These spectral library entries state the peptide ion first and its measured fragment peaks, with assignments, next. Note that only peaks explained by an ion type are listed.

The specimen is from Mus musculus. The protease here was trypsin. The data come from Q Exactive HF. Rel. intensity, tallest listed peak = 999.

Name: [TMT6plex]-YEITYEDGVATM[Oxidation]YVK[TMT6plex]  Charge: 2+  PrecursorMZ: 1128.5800
136.076 91 imm Y
230.171 999 intact tag
237.124 17 int. TY-CO
265.119 24 int. TY
293.113 28 int. YE
365.239 187 a1
376.276 522 y1
393.234 279 b1
408.141 19 int. YED
475.345 200 y2
494.282 232 a2
522.277 829 b2
607.367 139 a3
635.361 338 b3
638.408 162 y3
708.414 43 a4
718.399 106 b4-H2O
721.446 149 y4-CH4SO
736.409 310 b4
822.494 126 y5-CH4SO
871.477 73 a5
881.463 65 b5-H2O
893.531 143 y6-CH4SO
899.473 126 b5
1000.520 29 a6
1028.515 122 b6
1049.621 157 y8-CH4SO
1096.582 63 precursor-CH4SO 2+
1125.528 22 b7-H2O
1143.543 250 b7
1164.649 49 y9-CH4SO
1182.548 19 b8-H2O
1200.564 209 b8
1271.637 95 a9
1293.695 24 y10-CH4SO
1299.631 102 b9
1370.675 62 b10
1456.752 30 y11-CH4SO
1471.711 26 b11
1557.802 28 y12-CH4SO
Est. probability: 99%

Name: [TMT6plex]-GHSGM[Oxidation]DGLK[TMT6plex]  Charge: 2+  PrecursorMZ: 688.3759
110.072 248 imm H
230.170 999 intact tag
259.197 117 a1
287.192 324 b1
376.277 46 y1
396.256 271 a2
424.251 280 b2
483.288 121 a3
511.283 171 b3
568.306 192 b4
679.371 52 precursor-H2O 2+
808.444 64 y5
865.466 131 y6
934.492 58 y7-H2O
952.500 220 y7
1089.564 53 y8
Est. probability: 99%

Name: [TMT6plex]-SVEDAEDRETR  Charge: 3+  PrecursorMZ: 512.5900
102.056 119 imm E
112.087 124 imm R-NH3
157.109 44 y1-H2O
158.093 262 y1-NH3
175.119 999 y1
230.170 373 intact tag
276.167 151 y2
281.159 87 y4 2+
317.203 82 b1
338.673 85 y5 2+
388.276 30 a2
405.210 60 y3
416.271 72 b2
438.713 86 y7 2+
544.286 31 y4-NH3
545.315 65 b3
659.310 45 y5-NH3
660.342 219 b4
731.377 47 b5
Est. probability: 99%

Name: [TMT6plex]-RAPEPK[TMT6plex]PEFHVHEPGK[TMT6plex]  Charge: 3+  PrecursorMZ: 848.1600
110.072 163 imm H
209.140 31 int. HV-CO
230.170 351 intact tag
237.135 54 int. HV
239.114 38 int. HE-CO
249.098 32 int. HE-H2O
267.109 75 int. HE
366.177 33 int. VHE
376.276 165 y1
386.272 119 b1
429.313 34 a2
433.297 78 y2
440.282 34 b2-NH3
457.308 37 b2
530.350 999 y3
569.362 66 b6 2+
641.383 108 y4-H2O
655.410 60 a4
659.393 176 y4
666.377 48 b4-NH3
681.416 34 int. PEPK[TMT6plex]
682.409 160 b8 2+
683.405 178 b4
747.429 30 b9-NH3 2+
755.944 86 b9 2+
796.452 190 y5
815.961 57 b10-NH3 2+
824.473 300 b10 2+
842.480 29 precursor-NH3 3+
874.008 76 b11 2+
895.521 55 y6
930.532 31 y12 2+
942.538 56 b12 2+
1007.057 54 b13 2+
1363.810 37 b8
Est. probability: 99%

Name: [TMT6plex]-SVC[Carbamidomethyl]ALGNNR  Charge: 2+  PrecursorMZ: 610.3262
112.087 225 imm R-NH3
133.043 156 imm C(cam)
158.093 261 y1-NH3
172.072 80 int. GN
175.119 652 y1
204.081 96 int. C[Carbamidomethyl]A-CO
230.170 999 intact tag
232.076 187 int. C[Carbamidomethyl]A
260.107 63 int. VC[Carbamidomethyl]
272.136 287 y2-NH3
289.162 124 y2
289.208 205 a1
317.202 632 b1
331.144 157 int. VC[Carbamidomethyl]A
345.160 114 int. C[Carbamidomethyl]AL
386.179 169 y3-NH3
388.276 199 a2
416.271 349 b2
443.199 146 y4-NH3
460.227 168 y4
548.307 196 a3
556.287 64 y5-NH3
573.309 135 y5
576.302 807 b3
619.344 277 a4
644.348 204 y6
647.339 861 b4
732.430 89 a5
760.424 230 b5
787.358 72 y7-NH3
804.380 275 y7
817.448 161 b6
903.443 154 y8
931.487 110 b7
Est. probability: 99%